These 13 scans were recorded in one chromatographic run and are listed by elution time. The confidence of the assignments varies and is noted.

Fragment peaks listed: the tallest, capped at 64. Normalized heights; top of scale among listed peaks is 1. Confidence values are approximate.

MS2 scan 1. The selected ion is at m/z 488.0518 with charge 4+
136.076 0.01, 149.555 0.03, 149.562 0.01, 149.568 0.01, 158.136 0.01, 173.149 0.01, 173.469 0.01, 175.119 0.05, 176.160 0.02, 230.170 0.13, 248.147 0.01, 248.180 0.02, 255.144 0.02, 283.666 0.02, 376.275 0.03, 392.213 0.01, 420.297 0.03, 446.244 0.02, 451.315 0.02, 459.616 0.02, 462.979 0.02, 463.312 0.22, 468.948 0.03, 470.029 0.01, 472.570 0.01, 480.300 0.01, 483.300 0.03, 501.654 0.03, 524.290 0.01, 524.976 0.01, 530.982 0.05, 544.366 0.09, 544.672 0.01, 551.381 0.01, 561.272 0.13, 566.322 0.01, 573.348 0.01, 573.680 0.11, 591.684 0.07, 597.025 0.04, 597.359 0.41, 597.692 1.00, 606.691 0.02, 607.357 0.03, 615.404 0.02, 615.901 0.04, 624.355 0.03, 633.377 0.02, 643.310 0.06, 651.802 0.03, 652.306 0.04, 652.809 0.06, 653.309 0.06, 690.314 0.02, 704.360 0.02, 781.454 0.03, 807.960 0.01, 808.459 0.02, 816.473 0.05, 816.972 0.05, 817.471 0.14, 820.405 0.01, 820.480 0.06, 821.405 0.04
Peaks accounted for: 376.275 (y(1)), 544.366 (y(3)), 451.315 (y(4)(2+)), 420.297 (y(5)(3+)), 463.312 (y(6)(3+)), 501.654 (y(7)(3+)), 544.672 (y(8)(3+)), 446.244 (b(2)), 561.272 (b(3)), 690.314 (b(4)), 524.290 (b(5)(2+)), 468.948 (b(6)(3+)), 524.976 (b(8)(3+)), 483.300 (p-H2O(4+)), 230.170 (intact tag)
Proposed peptide: (tmt)-SEDEK(tmt)K(tmt)PAK(tmt) at M+1
Conf.: 99%
Not ruled out: -
Share of listed intensity explained: 22%; Bonds covered: 7 of 8; Species: Chaetomium thermophilum; Order taken from the database: P7-A8

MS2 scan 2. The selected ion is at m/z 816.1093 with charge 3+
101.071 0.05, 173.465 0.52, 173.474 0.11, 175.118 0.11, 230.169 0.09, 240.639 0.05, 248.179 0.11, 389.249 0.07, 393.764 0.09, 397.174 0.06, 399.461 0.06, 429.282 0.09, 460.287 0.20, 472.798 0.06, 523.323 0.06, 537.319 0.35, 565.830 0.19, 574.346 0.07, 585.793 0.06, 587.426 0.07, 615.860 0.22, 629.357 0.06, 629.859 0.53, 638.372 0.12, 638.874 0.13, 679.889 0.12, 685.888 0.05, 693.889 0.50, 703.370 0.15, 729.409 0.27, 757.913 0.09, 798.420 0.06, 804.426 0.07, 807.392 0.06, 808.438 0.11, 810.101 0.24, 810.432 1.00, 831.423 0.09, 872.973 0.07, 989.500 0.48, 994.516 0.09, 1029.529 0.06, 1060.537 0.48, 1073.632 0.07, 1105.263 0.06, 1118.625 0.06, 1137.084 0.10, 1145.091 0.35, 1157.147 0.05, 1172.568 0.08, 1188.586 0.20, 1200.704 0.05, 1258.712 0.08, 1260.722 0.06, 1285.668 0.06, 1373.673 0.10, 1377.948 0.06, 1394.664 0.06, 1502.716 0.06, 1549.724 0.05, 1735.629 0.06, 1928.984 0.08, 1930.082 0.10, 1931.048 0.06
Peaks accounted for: 175.118 (y(1)), 389.249 (y(3)), 460.287 (y(4)), 703.370 (y(6)), 831.423 (y(7)), 989.500 (y(9)), 1060.537 (y(10)), 1188.586 (y(11)), 1373.673 (y(13)), 1502.716 (y(14)), 587.426 (b(1)), 393.764 (b(3)(2+)), 429.282 (b(4)(2+)), 472.798 (b(5)(2+)), 1073.632 (b(6)), 537.319 (b(6)(2+)), 565.830 (b(7)(2+)), 1258.712 (b(8)), 629.859 (b(8)(2+)), 693.889 (b(9)(2+)), 729.409 (b(10)(2+)), 757.913 (b(11)(2+)), 808.438 (b(12)(2+)), 1029.529 (b(16)(2+)), 585.793 (y(11)-H2O(2+)), 810.101 (p-H2O(3+)), 810.432 (p-NH3(3+)), 101.071 (immonium Q), 230.169 (intact tag)
Proposed peptide: (tmt)-K(tmt)AQASEGQQAGTQNEALTR
Conf.: 99%
Not ruled out: -
Precursor mass error: +3.4 ppm; Share of listed intensity explained: 63%; Bonds covered: 15 of 18; Species: Chaetomium thermophilum; Order taken from the database: A2-Q3, N14-E15, L17-T18

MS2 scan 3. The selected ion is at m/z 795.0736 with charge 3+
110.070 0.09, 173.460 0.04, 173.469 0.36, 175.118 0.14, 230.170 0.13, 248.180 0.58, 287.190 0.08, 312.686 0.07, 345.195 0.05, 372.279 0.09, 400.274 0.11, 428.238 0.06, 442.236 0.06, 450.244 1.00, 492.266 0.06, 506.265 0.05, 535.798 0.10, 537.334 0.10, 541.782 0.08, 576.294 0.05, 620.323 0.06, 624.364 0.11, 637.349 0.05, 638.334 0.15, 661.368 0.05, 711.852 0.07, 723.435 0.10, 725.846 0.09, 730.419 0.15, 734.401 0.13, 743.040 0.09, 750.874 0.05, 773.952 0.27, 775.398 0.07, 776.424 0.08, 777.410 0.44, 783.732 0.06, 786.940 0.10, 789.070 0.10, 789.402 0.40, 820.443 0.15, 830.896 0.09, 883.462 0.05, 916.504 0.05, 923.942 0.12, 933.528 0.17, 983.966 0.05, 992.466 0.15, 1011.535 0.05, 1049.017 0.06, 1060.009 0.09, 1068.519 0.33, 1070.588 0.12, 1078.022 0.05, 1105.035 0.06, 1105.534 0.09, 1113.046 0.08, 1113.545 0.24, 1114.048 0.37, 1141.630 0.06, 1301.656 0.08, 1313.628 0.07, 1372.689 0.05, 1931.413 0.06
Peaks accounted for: 175.118 (y(1)), 287.190 (b(1)), 400.274 (b(2)), 537.334 (b(3)), 624.364 (b(4)), 312.686 (b(4)(2+)), 723.435 (b(5)), 883.462 (b(6)), 442.236 (b(6)(2+)), 506.265 (b(7)(2+)), 541.782 (b(8)(2+)), 1313.628 (b(10)), 725.846 (b(11)(2+)), 1068.519 (b(17)(2+)), 1060.009 (b(17)-NH3(2+)), 372.279 (a(2)), 450.244 (AHLQ internal), 110.070 (immonium H), 230.170 (intact tag)
Proposed peptide: (tmt)-GIHSVC(cam)QAC(cam)AHLQNSSRAR at M+2
Conf.: 90%
Not ruled out: -
Share of listed intensity explained: 33%; Bonds covered: 12 of 18; Species: Chaetomium thermophilum; Order taken from the database: C9-A10, L12-R17

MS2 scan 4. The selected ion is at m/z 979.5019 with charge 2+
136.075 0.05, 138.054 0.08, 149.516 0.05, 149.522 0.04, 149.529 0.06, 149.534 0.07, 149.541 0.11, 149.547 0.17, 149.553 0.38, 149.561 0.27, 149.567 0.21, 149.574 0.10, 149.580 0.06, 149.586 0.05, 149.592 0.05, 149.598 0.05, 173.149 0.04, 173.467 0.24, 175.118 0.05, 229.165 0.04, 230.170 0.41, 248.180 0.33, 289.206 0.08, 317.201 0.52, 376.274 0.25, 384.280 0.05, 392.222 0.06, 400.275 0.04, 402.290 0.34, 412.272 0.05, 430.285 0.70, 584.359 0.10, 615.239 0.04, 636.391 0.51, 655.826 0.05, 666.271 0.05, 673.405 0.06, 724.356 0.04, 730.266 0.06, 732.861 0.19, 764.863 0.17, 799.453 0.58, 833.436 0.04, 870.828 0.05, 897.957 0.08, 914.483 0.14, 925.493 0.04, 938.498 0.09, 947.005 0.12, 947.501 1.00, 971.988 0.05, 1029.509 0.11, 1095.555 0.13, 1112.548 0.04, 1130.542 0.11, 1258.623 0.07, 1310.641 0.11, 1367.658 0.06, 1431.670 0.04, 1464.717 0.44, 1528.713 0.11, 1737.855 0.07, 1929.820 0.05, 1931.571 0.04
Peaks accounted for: 376.274 (y(1)), 636.391 (y(3)), 799.453 (y(4)), 914.483 (y(5)), 1029.509 (y(6)), 1130.542 (y(7)), 1431.670 (y(10)), 1528.713 (y(11)), 764.863 (y(11)(2+)), 317.201 (b(1)), 430.285 (b(2)), 584.359 (b(4)), 1112.548 (y(7)-H2O), 1310.641 (y(9)-CH4SO), 1367.658 (y(10)-CH4SO), 1464.717 (y(11)-CH4SO), 732.861 (y(11)-CH4SO(2+)), 412.272 (b(2)-H2O), 1095.555 (b(9)-CH4SO), 289.206 (a(1)), 402.290 (a(2)), 947.501 (p-CH4SO(2+)), 615.239 (PGPM(ox)TD internal), 136.075 (immonium Y), 230.170 (intact tag)
Proposed peptide: (tmt)-SIPGPM(ox)TDDYPYK(tmt)
Conf.: 99%
Not ruled out: -
Precursor mass error: -0.8 ppm; Share of listed intensity explained: 64%; Bonds covered: 10 of 12; Species: Chaetomium thermophilum; Order taken from the database: P5-M6, P11-Y12

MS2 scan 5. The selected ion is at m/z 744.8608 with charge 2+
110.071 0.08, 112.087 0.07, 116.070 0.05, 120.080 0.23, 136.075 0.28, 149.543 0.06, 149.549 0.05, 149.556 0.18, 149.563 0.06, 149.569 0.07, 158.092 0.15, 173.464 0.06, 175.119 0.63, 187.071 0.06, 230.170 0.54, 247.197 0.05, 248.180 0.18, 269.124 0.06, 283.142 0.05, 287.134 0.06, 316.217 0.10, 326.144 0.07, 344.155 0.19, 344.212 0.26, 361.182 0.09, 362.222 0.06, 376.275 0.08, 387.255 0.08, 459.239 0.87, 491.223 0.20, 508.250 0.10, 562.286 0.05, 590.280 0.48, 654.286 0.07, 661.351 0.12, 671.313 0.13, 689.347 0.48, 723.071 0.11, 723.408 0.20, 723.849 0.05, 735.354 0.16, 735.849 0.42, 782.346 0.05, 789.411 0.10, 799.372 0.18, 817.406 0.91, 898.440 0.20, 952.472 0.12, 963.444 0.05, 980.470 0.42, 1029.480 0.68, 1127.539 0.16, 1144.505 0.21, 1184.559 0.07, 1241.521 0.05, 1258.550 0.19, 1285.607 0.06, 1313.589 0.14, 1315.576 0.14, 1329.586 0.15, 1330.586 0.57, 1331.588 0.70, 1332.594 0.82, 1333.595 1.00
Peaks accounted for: 175.119 (y(1)), 361.182 (y(3)), 508.250 (y(4)), 671.313 (y(5)), 799.372 (y(6)), 898.440 (y(7)), 1029.480 (y(8)), 1144.505 (y(9)), 344.212 (b(1)), 459.239 (b(2)), 590.280 (b(3)), 689.347 (b(4)), 817.406 (b(5)), 980.470 (b(6)), 1127.539 (b(7)), 1184.559 (b(8)), 1313.589 (b(9)), 158.092 (y(1)-NH3), 287.134 (y(2)-NH3), 344.155 (y(3)-NH3), 491.223 (y(4)-NH3), 654.286 (y(5)-NH3), 782.346 (y(6)-NH3), 963.444 (b(6)-NH3), 316.217 (a(1)), 562.286 (a(3)), 661.351 (a(4)), 789.411 (a(5)), 952.472 (a(6)), 1285.607 (a(9)), 735.354 (p-H2O(2+)), 735.849 (p-NH3(2+)), 187.071 (GE internal), 112.087 (immonium R-NH3), 120.080 (immonium F), 136.075 (immonium Y), 230.170 (intact tag)
Proposed peptide: (tmt)-NDMVQYFGER at M+1
Conf.: 99%
Not ruled out: -
Share of listed intensity explained: 64%; Bonds covered: 9 of 9; Species: Chaetomium thermophilum; Order taken from the database: none

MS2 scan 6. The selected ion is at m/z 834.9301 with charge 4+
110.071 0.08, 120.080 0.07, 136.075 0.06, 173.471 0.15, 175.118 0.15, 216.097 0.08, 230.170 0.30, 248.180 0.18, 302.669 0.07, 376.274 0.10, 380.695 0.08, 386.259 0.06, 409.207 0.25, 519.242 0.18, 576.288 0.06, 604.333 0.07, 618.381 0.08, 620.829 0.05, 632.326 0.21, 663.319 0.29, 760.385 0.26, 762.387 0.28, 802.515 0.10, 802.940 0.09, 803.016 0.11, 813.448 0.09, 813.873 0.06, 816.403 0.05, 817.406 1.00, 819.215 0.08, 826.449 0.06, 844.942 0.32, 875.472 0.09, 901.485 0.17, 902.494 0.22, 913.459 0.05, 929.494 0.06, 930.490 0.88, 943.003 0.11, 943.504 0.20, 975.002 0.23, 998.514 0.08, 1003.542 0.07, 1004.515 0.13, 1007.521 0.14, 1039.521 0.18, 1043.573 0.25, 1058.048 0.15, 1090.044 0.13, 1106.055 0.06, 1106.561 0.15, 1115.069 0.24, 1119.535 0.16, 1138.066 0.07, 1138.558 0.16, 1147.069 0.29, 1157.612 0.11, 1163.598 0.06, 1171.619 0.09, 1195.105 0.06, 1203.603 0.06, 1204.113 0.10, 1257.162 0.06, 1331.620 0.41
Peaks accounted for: 175.118 (y(1)), 576.288 (y(4)), 663.319 (y(5)), 762.387 (y(6)), 875.472 (y(7)), 1004.515 (y(8)), 1119.535 (y(9)), 1331.620 (y(11)), 844.942 (y(12)(2+)), 901.485 (y(13)(2+)), 975.002 (y(14)(2+)), 1039.521 (y(15)(2+)), 1090.044 (y(16)(2+)), 1147.069 (y(17)(2+)), 1203.603 (y(18)(2+)), 519.242 (b(2)), 632.326 (b(3)), 760.385 (b(4)), 817.406 (b(5)), 930.490 (b(6)), 1043.573 (b(7)), 1157.612 (b(8)), 943.003 (y(14)-CH4SO(2+)), 1007.521 (y(15)-CH4SO(2+)), 1058.048 (y(16)-CH4SO(2+)), 1115.069 (y(17)-CH4SO(2+)), 1138.066 (y(17)-H2O(2+)), 1138.558 (y(17)-NH3(2+)), 1195.105 (y(18)-NH3(2+)), 913.459 (b(6)-NH3), 604.333 (a(3)), 902.494 (a(6)), 216.097 (NT internal), 618.381 (M(ox)IK(tmt) internal), 110.071 (immonium H), 136.075 (immonium Y), 230.170 (intact tag), 943.504 (y(14)-CH4SO(2+) M+1), 1204.113 (y(18)(2+) M+1)
Proposed peptide: (tmt)-EC(cam)IQGLINTEM(ox)IK(tmt)PDDEIVSTYHR at M+1
Conf.: 99%
Not ruled out: -
Share of listed intensity explained: 78%; Bonds covered: 19 of 23; Species: Chaetomium thermophilum; Order taken from the database: E1-C2, P14-D15, T21-H23

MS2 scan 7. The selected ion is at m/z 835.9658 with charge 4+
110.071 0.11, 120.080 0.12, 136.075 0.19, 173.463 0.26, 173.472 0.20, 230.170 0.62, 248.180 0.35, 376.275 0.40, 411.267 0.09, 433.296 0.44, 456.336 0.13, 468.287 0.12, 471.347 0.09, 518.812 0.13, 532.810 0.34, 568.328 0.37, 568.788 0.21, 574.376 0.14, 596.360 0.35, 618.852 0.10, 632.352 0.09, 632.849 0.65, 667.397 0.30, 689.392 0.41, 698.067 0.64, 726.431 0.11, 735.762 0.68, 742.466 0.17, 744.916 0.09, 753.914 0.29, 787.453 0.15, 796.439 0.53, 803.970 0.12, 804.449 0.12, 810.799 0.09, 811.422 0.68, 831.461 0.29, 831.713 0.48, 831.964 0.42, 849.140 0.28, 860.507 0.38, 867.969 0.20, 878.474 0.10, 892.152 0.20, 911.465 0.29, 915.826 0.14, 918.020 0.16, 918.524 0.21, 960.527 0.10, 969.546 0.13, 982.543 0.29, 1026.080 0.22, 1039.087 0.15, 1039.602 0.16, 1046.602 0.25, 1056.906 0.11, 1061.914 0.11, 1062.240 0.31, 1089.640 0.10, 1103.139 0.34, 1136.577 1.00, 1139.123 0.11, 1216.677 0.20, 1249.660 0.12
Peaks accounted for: 376.275 (y(1)), 433.296 (y(2)), 596.360 (y(3)), 667.397 (y(4)), 796.439 (y(5)), 911.465 (y(6)), 1136.577 (y(9)), 568.788 (y(9)(2+)), 1249.660 (y(10)), 803.970 (y(11)(2+)), 860.507 (y(12)(2+)), 918.020 (y(13)(2+)), 982.543 (y(14)(2+)), 1039.087 (y(15)(2+)), 1139.123 (y(17)(2+)), 411.267 (b(3)(2+)), 468.287 (b(4)(2+)), 532.810 (b(5)(2+)), 568.328 (b(6)(2+)), 632.849 (b(7)(2+)), 689.392 (b(8)(2+)), 753.914 (b(9)(2+)), 811.422 (b(10)(2+)), 867.969 (b(11)(2+)), 1046.602 (b(12)(2+)), 698.067 (b(12)(3+)), 1103.139 (b(13)(2+)), 735.762 (b(13)(3+)), 810.799 (b(16)(3+)), 849.140 (b(17)(3+)), 892.152 (b(18)(3+)), 915.826 (b(19)(3+)), 831.461 (p-H2O(4+)), 831.713 (p-NH3(4+)), 471.347 (LK(tmt) internal), 120.080 (immonium F), 136.075 (immonium Y), 230.170 (intact tag), 831.964 (p-NH3(4+) M+1), 918.524 (y(13)(2+) M+1)
Proposed peptide: (tmt)-K(tmt)SFNEAELEDLK(tmt)LPGAN(deam)EAYGK(tmt)
Conf.: 99%
Not ruled out: -
Precursor mass error: -1.0 ppm; Share of listed intensity explained: 78%; Bonds covered: 17 of 21; Species: Chaetomium thermophilum; Order taken from the database: K1-F3, P14-A16

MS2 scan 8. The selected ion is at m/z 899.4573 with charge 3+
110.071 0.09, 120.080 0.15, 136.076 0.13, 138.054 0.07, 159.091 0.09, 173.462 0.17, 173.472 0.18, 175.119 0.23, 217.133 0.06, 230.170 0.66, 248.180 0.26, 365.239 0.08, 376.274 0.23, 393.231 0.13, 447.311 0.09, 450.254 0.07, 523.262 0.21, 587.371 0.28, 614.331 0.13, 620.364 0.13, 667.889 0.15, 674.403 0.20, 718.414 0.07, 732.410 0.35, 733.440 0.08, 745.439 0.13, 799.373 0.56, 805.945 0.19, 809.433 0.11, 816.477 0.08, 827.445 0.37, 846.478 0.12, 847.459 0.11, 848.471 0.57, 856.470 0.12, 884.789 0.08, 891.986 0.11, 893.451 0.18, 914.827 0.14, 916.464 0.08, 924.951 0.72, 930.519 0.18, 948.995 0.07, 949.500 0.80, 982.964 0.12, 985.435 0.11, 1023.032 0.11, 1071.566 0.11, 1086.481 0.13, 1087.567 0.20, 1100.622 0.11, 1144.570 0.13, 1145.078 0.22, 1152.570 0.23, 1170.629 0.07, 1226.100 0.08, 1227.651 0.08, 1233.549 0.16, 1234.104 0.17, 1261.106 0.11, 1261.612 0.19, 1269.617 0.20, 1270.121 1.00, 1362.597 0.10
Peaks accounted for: 175.119 (y(1)), 523.262 (y(4)), 799.373 (y(6)), 985.435 (y(8)), 1086.481 (y(9)), 1233.549 (y(10)), 1362.597 (y(11)), 924.951 (y(13)(2+)), 1152.570 (y(18)(2+)), 393.231 (b(1)), 450.254 (b(2)), 620.364 (b(4)), 733.440 (b(5)), 848.471 (b(6)), 667.889 (b(8)(2+)), 732.410 (b(9)(2+)), 805.945 (b(10)(2+)), 856.470 (b(11)(2+)), 891.986 (b(12)(2+)), 949.500 (b(13)(2+)), 1023.032 (b(14)(2+)), 1087.567 (b(15)(2+)), 1144.570 (b(16)(2+)), 1226.100 (b(17)(2+)), 1261.612 (b(18)(2+)), 847.459 (b(11)-H2O(2+)), 365.239 (a(1)), 893.451 (p-H2O(3+)), 120.080 (immonium F), 136.076 (immonium Y), 230.170 (intact tag), 1145.078 (b(16)(2+) M+1)
Proposed peptide: (tmt)-YGGLLN(deam)K(tmt)EEFTADFENYAR
Conf.: 99%
Not ruled out: -
Precursor mass error: -1.3 ppm; Share of listed intensity explained: 59%; Bonds covered: 16 of 18; Species: Chaetomium thermophilum; Order taken from the database: G3-L4, K7-E8

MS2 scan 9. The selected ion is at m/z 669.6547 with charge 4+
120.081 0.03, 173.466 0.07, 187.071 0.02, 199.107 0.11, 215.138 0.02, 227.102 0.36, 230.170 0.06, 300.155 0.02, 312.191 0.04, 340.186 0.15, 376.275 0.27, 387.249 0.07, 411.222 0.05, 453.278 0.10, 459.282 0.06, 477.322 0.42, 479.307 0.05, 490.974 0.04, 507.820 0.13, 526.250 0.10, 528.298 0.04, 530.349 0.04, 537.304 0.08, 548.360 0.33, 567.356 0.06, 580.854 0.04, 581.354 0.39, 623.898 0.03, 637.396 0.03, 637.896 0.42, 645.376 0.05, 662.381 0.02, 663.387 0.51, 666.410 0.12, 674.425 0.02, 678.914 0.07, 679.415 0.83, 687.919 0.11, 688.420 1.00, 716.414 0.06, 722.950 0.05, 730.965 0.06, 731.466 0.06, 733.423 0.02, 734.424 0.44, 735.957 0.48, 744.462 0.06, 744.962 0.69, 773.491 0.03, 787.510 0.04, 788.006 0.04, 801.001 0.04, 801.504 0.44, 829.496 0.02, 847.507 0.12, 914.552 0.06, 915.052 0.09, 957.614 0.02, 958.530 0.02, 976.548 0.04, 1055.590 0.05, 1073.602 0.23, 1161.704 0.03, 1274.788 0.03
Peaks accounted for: 376.275 (y(1)), 477.322 (y(2)), 548.360 (y(3)), 663.387 (y(4)), 734.424 (y(5)), 847.507 (y(6)), 976.548 (y(7)), 1073.602 (y(8)), 537.304 (y(8)(2+)), 773.491 (b(3)), 387.249 (b(3)(2+)), 957.614 (b(5)), 479.307 (b(5)(2+)), 507.820 (b(6)(2+)), 1161.704 (b(7)), 581.354 (b(7)(2+)), 1274.788 (b(8)), 637.896 (b(8)(2+)), 688.420 (b(9)(2+)), 744.962 (b(10)(2+)), 801.504 (b(11)(2+)), 914.552 (b(13)(2+)), 530.349 (y(3)-H2O), 645.376 (y(4)-H2O), 716.414 (y(5)-H2O), 829.496 (y(6)-H2O), 1055.590 (y(8)-H2O), 528.298 (y(8)-H2O(2+)), 679.415 (b(9)-H2O(2+)), 735.957 (b(10)-H2O(2+)), 187.071 (DA internal), 199.107 (PE-CO internal), 215.138 (IT internal), 227.102 (PE internal), 300.155 (DAI internal), 340.186 (LPE internal), 411.222 (PEIA internal), 526.250 (PEIAD internal), 120.081 (immonium F), 230.170 (intact tag), 915.052 (b(13)(2+) M+1)
Proposed peptide: (tmt)-AK(tmt)DAIGFITLLPEIADATK(tmt) at M+1
Conf.: 99%
Not ruled out: -
Share of listed intensity explained: 88%; Bonds covered: 15 of 18; Species: Chaetomium thermophilum; Order taken from the database: A1-D3, A4-I5

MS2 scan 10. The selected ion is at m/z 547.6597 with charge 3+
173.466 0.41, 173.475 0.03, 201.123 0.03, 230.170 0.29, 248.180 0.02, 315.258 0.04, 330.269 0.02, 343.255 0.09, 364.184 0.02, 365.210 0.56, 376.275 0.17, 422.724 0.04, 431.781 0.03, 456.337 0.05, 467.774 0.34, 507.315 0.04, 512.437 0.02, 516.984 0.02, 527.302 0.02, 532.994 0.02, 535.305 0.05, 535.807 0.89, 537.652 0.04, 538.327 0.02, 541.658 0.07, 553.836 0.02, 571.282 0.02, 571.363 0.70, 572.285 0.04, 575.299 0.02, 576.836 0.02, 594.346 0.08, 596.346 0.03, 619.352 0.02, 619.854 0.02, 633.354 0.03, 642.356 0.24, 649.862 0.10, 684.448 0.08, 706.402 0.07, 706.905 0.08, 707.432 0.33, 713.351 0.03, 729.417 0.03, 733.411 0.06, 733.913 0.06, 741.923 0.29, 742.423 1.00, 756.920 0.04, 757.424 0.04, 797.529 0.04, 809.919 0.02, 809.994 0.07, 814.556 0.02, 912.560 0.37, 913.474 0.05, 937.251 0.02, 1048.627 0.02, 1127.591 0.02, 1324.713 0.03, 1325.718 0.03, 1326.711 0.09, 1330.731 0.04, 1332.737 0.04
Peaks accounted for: none made
Proposed peptide: unidentified

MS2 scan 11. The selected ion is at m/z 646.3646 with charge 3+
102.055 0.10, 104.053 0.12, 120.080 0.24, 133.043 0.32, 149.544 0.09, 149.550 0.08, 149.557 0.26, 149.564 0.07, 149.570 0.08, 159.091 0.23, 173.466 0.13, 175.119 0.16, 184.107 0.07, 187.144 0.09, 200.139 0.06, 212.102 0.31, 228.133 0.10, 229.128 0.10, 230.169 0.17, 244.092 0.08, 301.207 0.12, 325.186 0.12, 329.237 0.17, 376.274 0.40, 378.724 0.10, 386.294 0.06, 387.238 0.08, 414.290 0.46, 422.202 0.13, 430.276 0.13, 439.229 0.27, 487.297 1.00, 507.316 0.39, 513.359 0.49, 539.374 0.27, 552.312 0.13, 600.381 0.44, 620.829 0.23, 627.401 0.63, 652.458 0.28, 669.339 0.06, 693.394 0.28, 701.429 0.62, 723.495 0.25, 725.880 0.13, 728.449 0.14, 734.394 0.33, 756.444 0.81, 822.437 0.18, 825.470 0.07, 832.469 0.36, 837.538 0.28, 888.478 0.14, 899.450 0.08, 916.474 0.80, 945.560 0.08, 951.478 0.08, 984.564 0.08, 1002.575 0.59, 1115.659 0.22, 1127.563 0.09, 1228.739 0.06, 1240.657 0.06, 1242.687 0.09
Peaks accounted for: 376.274 (y(1)), 507.316 (y(2)), 693.394 (y(3)), 822.437 (y(4)), 951.478 (y(5)), 329.237 (b(1)), 539.374 (b(3)), 652.458 (b(4)), 723.495 (b(5)), 837.538 (b(6)), 1242.687 (b(9)), 102.055 (immonium E), 104.053 (immonium M), 120.080 (immonium F), 159.091 (immonium W), 230.169 (intact tag)
Proposed peptide: (tmt)-VPILANFEEWMK(tmt) at M+2
Conf.: 99%
Not ruled out: -
Share of listed intensity explained: 24%; Bonds covered: 10 of 11; Species: Chaetomium thermophilum; Order taken from the database: P2-I3

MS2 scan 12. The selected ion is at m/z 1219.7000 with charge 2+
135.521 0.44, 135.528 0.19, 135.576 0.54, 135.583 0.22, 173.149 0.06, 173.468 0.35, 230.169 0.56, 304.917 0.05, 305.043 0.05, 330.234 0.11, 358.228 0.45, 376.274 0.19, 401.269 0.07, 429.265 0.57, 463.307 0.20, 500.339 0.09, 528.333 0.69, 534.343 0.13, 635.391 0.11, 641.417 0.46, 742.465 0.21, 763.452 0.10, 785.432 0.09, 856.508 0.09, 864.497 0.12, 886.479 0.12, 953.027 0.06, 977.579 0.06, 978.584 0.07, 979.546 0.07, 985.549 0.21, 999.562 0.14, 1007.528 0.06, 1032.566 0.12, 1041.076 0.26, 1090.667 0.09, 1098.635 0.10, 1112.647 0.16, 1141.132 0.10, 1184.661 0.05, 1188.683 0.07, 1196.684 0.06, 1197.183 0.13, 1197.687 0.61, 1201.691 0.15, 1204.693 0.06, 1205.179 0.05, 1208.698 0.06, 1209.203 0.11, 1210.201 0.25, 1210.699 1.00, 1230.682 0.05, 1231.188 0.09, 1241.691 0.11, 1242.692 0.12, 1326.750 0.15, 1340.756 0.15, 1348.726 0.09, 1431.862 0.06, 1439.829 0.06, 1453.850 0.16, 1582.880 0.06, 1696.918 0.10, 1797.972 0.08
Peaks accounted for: 376.274 (y(1)), 463.307 (y(2)), 534.343 (y(3)), 635.391 (y(4)), 763.452 (y(6)), 864.497 (y(7)), 977.579 (y(8)), 1090.667 (y(9)), 1241.691 (y(10)), 1340.756 (y(11)), 1453.850 (y(12)), 1582.880 (y(13)), 1696.918 (y(14)), 1797.972 (y(15)), 1041.076 (y(18)(2+)), 358.228 (b(1)), 429.265 (b(2)), 528.333 (b(3)), 641.417 (b(4)), 742.465 (b(5)), 856.508 (b(6)), 985.549 (b(7)), 1098.635 (b(8)), 1348.726 (b(10)), 1032.566 (y(18)-NH3(2+)), 330.234 (a(1)), 401.269 (a(2)), 500.339 (a(3)), 1210.699 (p-H2O(2+)), 230.169 (intact tag), 978.584 (y(8) M+1), 1242.692 (y(10) M+1)
Proposed peptide: (tmt)-QAVITNELVEIITGATASK(tmt) plus a sodium ion in place of a proton (+21.982 Da), site not determined
Conf.: 90%
Not ruled out: -
Species: Chaetomium thermophilum

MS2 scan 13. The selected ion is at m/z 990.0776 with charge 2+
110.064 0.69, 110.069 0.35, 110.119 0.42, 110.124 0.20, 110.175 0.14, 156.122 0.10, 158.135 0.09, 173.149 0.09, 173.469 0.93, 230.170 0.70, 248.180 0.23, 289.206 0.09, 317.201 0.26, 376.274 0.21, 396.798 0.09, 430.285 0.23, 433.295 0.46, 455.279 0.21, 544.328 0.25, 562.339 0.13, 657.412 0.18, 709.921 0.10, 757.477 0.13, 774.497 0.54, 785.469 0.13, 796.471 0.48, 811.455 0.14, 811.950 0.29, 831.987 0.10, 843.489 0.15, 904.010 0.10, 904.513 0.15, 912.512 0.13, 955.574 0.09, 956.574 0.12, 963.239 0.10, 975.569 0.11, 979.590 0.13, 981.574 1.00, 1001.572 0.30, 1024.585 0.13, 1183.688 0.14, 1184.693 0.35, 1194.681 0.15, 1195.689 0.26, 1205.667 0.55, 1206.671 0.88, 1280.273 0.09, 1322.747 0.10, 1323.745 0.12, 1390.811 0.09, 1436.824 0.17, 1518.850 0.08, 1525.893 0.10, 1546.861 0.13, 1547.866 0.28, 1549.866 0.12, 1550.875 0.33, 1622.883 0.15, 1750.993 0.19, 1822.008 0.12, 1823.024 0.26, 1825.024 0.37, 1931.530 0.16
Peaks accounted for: 376.274 (y(1)), 433.295 (y(2)), 562.339 (y(3)), 774.497 (y(5)), 1024.585 (y(7)), 1194.681 (y(9)), 1322.747 (y(10)), 1549.866 (y(12)), 831.987 (y(13)(2+)), 317.201 (b(1)), 430.285 (b(2)), 544.328 (b(3)), 657.412 (b(4)), 785.469 (b(5)), 955.574 (b(7)), 1205.667 (b(9)), 1546.861 (b(12)), 289.206 (a(1)), 757.477 (a(5)), 230.170 (intact tag), 1323.745 (y(10) M+1)
Proposed peptide: (tmt)-SINLQGILDLVEGK(tmt) with a sodium ion in place of a proton (+21.982 Da); the site is not settled
Conf.: 90%
Not ruled out: -
Species: Chaetomium thermophilum

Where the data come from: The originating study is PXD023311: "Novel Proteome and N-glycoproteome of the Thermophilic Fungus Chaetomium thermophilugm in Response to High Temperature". The analysed material came from Thermochaetoides thermophila. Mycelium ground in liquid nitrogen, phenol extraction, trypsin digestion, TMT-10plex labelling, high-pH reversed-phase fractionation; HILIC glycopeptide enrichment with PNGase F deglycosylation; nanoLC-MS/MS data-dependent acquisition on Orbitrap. Sample conditions: strain: CGMCC 3.17990; material: mycelium; medium: CCM medium; time: 3 days growth; temperature: 30, 50 and 55 °C mixed in one TMT set; fraction: 16. Digestion: trypsin. The instrument in this experiment was Q Exactive Plus; ions were fragmented by HCD.